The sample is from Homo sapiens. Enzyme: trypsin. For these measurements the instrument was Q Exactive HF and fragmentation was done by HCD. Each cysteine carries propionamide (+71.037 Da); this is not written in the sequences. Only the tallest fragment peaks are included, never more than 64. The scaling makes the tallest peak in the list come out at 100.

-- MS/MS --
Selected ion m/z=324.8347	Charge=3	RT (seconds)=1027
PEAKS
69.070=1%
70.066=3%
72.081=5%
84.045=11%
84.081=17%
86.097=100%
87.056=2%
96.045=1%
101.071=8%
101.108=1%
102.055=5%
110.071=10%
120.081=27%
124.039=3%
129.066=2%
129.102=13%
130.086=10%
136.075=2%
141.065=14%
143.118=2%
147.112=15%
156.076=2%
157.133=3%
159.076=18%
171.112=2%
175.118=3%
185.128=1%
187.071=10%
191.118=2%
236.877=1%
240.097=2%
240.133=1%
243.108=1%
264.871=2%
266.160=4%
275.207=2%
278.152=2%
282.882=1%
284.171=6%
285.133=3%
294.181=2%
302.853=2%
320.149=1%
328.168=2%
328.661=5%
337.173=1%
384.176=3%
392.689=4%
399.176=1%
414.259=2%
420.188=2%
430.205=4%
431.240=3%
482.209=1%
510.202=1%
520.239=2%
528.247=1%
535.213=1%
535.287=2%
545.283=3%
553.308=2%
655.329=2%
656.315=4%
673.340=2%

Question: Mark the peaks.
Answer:
84.05,Imm-E-H2O
84.08,Imm-K-NH3
86.10,Imm-L/I
87.06,Imm-N
101.07,Imm-Q
101.11,Imm-K
102.06,Imm-E
110.07,Imm-H
120.08,Imm-F
129.10,y1-H2O
130.09,y1-NH3
143.12,a2
147.11,y1
159.08,int(GE-CO)
171.11,b2
187.07,int(GE)
243.11,int(QN)
266.16,y2-H2O
284.17,y2
285.13,int(FH)
328.66,y5-NH3++
337.17,y5++
392.69,y6-H2O++
399.18,int(NFH)
430.21,y7++
431.24,y3
545.28,y4
656.32,y5-NH3
673.34,y5

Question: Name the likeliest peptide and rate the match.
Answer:
1. LGEQNFHK [almost certain]

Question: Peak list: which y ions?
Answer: y1, y2, y3, y4, y5 and y7.